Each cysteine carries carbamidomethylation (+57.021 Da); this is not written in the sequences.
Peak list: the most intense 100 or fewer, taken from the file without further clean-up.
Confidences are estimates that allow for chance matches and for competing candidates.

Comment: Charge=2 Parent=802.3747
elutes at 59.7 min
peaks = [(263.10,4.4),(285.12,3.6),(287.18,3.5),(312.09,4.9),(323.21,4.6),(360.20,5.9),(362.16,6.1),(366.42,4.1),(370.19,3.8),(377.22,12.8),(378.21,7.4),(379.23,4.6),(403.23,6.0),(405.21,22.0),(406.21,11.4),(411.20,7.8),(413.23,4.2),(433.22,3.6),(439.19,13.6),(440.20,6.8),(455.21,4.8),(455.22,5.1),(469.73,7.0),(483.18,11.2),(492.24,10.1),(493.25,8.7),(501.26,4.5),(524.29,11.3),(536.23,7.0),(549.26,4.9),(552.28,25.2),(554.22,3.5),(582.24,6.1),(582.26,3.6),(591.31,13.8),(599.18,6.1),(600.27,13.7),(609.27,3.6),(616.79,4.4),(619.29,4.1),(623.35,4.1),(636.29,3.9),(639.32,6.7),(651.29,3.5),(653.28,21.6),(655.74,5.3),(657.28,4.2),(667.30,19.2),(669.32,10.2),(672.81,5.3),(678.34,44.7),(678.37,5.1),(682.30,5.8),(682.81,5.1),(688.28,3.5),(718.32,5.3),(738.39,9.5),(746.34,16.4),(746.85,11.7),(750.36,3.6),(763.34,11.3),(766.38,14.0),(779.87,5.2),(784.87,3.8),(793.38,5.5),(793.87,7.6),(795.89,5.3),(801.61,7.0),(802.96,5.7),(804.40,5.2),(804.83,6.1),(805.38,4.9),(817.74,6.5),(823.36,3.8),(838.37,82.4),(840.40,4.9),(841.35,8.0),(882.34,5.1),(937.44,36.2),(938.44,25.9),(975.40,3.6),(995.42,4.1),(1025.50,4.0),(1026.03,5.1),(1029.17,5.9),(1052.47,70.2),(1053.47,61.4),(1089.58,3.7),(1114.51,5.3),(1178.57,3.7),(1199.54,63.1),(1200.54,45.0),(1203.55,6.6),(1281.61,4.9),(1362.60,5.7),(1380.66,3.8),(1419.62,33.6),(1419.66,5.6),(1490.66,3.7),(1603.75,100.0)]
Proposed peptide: IAGYFDVCSVSTER
Estimated confidence: secure
Chemical formula: C69H106N18O24S
Bond coverage: 11 of 13
Interpreted peaks:
y4 492.24
y5 591.31
y6 678.34
y7 838.37
y8 937.44
y9 1052.47
y10++ 600.27
y11 1362.60
y12 1419.62
y13 1490.66
b4 405.21
b5 552.28
b6 667.30
b7 766.38
b11 1199.54
b9-H2O 995.42
a4 377.22
parent 1603.75
internal-AGYF 439.19
internal-GYFD 483.18
b4 isotope 406.21
internal-AGYF isotope 440.20
y8 isotope 938.44
y9 isotope 1053.47
b11 isotope 1200.54

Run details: The sample was prepared from Flavobacterium johnsoniae. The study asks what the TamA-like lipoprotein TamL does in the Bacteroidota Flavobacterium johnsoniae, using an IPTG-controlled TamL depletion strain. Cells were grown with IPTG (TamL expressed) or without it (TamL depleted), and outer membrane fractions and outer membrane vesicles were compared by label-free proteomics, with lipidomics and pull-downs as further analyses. Sample conditions: medium: CYE medium. The peptides result from digestion with trypsin. Which instrument? timsTOF Pro.